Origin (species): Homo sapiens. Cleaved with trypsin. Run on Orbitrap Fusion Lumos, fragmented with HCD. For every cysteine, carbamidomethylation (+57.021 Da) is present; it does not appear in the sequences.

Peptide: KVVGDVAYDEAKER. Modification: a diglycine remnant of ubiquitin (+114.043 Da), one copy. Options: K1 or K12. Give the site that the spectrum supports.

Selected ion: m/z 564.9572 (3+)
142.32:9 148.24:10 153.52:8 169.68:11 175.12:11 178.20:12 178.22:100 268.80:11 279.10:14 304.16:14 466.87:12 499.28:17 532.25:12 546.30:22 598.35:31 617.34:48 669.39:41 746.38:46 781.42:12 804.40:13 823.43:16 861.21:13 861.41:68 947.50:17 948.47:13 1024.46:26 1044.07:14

Looking at y4 at 617.34, y5 at 746.38 and y6 at 861.41, the match is with K12, not with K1. KVVGDVAYDEAK[+114.0429]ER, modified at K12.

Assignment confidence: secure, 99%
Interpreted peaks: 175.12 y1, 304.16 y2, 546.30 y3, 617.34 y4, 746.38 y5, 861.41 y6, 1024.46 y7, 499.28 b5, 598.35 b6, 669.39 b7, 947.50 b9, 279.10 int. YD